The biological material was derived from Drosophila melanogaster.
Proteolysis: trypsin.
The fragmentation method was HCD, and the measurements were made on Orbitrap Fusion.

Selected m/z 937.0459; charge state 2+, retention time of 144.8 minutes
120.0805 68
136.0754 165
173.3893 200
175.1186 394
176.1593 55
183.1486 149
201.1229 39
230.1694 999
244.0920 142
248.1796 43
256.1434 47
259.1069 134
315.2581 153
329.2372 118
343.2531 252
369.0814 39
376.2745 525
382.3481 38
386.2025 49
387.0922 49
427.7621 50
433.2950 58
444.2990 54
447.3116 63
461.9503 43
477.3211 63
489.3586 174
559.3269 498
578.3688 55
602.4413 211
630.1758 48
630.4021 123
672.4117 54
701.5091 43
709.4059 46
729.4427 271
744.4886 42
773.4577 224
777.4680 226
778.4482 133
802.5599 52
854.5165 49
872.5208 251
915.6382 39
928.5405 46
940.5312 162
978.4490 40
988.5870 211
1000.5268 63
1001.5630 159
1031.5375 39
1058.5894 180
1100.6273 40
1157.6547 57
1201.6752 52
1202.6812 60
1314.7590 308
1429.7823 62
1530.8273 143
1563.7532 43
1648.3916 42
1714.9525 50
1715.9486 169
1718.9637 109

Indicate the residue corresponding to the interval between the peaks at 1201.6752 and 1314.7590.
The match is leucine or isoleucine (L/I): gap 113.0838, residue mass 113.0841.

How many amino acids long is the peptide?
15 residues in total.

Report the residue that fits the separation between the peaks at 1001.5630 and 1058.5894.
The peaks are 57.0264 apart, matching glycine (G) with residue mass 57.0215.

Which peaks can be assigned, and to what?
230.1694 -> tag ion, 559.3269 -> b3, 175.1186 -> y1, 1314.7590 -> y12, 343.2531 -> b1, 872.5208 -> b6, 773.4577 -> b5, 1058.5894 -> b8, 1001.5630 -> b7, 315.2581 -> a1, 1530.8273 -> y14, 1429.7823 -> y13, 1202.6812 -> y11 M+1, 1157.6547 -> b9, 672.4117 -> b4, 444.2990 -> b2, 1201.6752 -> y11, 854.5165 -> b6-H2O, 386.2025 -> y3-NH3, 1100.6273 -> y10

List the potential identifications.
(+229.16)-LTDLTVEGVISLLDR
Estimated confidence: 99%

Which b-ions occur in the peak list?
b1, b2, b3, b4, b5, b6, b7, b8 and b9.

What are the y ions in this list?
y1, y10, y11, y12, y13 and y14.

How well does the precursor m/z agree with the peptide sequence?
That is an error of +0.1 ppm, since the calculated m/z is 937.0458.

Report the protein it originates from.
Ankyrin repeat-rich membrane spanning, isoform P (Arms, Q9W2I0), residues 1335 to 1349 (not unique: other genes encoding it, 1).